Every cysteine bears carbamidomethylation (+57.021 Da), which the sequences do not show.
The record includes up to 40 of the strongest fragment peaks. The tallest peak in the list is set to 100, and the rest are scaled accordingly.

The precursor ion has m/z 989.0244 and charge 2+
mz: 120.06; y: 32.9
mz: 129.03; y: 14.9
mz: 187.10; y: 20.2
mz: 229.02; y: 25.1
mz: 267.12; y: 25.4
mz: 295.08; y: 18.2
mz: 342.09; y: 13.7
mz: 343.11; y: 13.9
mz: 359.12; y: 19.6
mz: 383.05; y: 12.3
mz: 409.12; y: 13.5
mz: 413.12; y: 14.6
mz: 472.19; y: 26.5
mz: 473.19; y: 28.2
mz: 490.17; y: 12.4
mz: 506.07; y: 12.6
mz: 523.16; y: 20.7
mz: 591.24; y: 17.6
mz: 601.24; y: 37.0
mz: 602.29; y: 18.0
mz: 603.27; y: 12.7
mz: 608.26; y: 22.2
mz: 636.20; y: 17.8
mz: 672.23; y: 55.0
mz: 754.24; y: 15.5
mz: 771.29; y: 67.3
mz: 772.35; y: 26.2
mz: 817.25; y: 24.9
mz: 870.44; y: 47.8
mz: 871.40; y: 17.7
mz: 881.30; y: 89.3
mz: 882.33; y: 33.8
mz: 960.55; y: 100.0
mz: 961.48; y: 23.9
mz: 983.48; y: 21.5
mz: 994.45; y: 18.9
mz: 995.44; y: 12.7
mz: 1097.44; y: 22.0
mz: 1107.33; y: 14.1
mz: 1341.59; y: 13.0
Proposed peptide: FFNNLDENLVVAGANVLK
Estimated confidence: 99%
Close rivals: none in contention
Modified residues: none; Calculated mass: 1976.0367 Da; Precursor mass error: -1.3 ppm; Matched intensity: 56%; Bond coverage: 12 of 17; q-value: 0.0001; From protein: Cleavage and polyadenylation specificity factor subunit 1 (Cpsf160, Q9V726); Protein's organism: Drosophila melanogaster; Neutral mass: 1976.034 Da; Order not fixed by the main ion series: D6-E7, G13-A14, V16-K18
What each peak is:
mz: 120.06; y: 32.9; ion: none
mz: 129.03; y: 14.9; ion: y1-H2O
mz: 187.10; y: 20.2; ion: none
mz: 229.02; y: 25.1; ion: none
mz: 267.12; y: 25.4; ion: a2
mz: 295.08; y: 18.2; ion: b2
mz: 342.09; y: 13.7; ion: y3-NH3
mz: 343.11; y: 13.9; ion: none
mz: 359.12; y: 19.6; ion: y3
mz: 383.05; y: 12.3; ion: none
mz: 409.12; y: 13.5; ion: b3
mz: 413.12; y: 14.6; ion: none
mz: 472.19; y: 26.5; ion: none
mz: 473.19; y: 28.2; ion: y4
mz: 490.17; y: 12.4; ion: none
mz: 506.07; y: 12.6; ion: b4-NH3
mz: 523.16; y: 20.7; ion: b4
mz: 591.24; y: 17.6; ion: none
mz: 601.24; y: 37.0; ion: y6
mz: 602.29; y: 18.0; ion: y6 isotope
mz: 603.27; y: 12.7; ion: none
mz: 608.26; y: 22.2; ion: a5
mz: 636.20; y: 17.8; ion: b5
mz: 672.23; y: 55.0; ion: y7
mz: 754.24; y: 15.5; ion: y8-NH3
mz: 771.29; y: 67.3; ion: y8
mz: 772.35; y: 26.2; ion: y8 isotope
mz: 817.25; y: 24.9; ion: none
mz: 870.44; y: 47.8; ion: y9
mz: 871.40; y: 17.7; ion: y9 isotope
mz: 881.30; y: 89.3; ion: none
mz: 882.33; y: 33.8; ion: none
mz: 960.55; y: 100.0; ion: none
mz: 961.48; y: 23.9; ion: none
mz: 983.48; y: 21.5; ion: y10
mz: 994.45; y: 18.9; ion: b8
mz: 995.44; y: 12.7; ion: b8 isotope
mz: 1097.44; y: 22.0; ion: y11
mz: 1107.33; y: 14.1; ion: b9
mz: 1341.59; y: 13.0; ion: y13

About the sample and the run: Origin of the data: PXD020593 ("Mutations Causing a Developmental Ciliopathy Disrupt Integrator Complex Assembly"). Species listed for the study: Drosophila melanogaster and Homo sapiens. The sample: strain: S2. Protease for the digest: trypsin. Instrument | Orbitrap Fusion. Fragment m/z values are accurate only to about 0.5.